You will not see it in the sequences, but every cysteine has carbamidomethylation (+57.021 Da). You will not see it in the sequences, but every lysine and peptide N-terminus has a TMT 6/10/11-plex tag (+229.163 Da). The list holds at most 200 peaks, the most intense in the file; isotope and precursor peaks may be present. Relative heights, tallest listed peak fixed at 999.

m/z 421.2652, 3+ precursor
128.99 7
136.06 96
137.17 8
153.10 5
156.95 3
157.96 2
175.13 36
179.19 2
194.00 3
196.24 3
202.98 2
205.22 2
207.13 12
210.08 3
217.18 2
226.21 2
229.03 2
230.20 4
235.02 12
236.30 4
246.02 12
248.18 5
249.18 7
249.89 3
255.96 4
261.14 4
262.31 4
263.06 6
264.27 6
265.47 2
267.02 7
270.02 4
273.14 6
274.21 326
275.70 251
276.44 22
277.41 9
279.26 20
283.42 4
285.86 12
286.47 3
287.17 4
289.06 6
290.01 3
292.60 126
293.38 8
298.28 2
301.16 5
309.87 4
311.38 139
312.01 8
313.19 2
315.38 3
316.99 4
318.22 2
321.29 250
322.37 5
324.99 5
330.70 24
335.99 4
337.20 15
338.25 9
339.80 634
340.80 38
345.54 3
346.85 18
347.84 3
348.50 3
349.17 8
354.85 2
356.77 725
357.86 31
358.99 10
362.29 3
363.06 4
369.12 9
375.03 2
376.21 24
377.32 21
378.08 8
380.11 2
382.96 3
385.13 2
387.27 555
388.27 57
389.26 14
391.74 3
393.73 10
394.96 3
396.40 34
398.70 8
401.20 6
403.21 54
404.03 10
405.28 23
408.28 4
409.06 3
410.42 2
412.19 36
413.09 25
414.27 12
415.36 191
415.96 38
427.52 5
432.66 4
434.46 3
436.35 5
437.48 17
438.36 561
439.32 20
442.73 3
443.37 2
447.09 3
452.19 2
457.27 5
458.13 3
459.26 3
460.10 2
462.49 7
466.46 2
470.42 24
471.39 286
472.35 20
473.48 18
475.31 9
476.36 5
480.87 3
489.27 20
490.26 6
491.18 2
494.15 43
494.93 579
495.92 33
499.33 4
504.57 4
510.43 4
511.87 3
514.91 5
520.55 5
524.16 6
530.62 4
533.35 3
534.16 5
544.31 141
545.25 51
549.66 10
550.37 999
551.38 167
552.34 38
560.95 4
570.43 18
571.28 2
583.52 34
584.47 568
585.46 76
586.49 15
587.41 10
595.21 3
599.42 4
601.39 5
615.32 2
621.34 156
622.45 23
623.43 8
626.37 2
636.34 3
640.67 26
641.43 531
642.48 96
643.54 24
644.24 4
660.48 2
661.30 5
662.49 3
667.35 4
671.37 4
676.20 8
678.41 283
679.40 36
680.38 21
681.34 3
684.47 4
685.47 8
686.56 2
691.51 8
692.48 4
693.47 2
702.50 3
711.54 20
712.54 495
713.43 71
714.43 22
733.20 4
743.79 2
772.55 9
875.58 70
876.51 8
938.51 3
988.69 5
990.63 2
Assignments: 550.37 y4, 356.77 b6^2+, 339.80 y6^2+, 494.93 b8^2+, 584.47 b4, 438.36 b7^2+, 387.27 y3, 641.43 b5, 712.54 b6, 274.21 y2, 471.39 b3, 678.41 y6, 275.70 y4^2+, 321.29 b5^2+, 415.36 parent-18^3+, 551.38 y4 13C, 621.34 y5, 544.31 b9^2+, 311.38 y5^2+, 642.48 b5 13C, 136.06 immonium Y, 585.46 b4 13C, 713.43 b6 13C, 875.58 b7, 388.27 y3 13C, 679.40 y6 13C, 175.13 y1, 622.45 y5 13C, 472.35 b3 13C, 876.51 b7 13C
Putative peptide: AIGIGAYLVR
How sure: 99%
Next best: -
Elemental formula: C56[13C]4H101N14[15N]O14
Mass error: -1.5 ppm
Explained intensity: 84%
Cleavages seen: 7 of 9
Observed mass: 1260.774 Da
Stretches of unproven order: A1-G3

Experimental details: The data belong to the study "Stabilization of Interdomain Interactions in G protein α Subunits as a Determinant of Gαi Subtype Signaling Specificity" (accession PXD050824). organism=Homo sapiens. The peptides come from proteins digested with trypsin. Instrument: Orbitrap Fusion (fragmentation by CID). The fragment scans are low resolution (about ±0.5 m/z).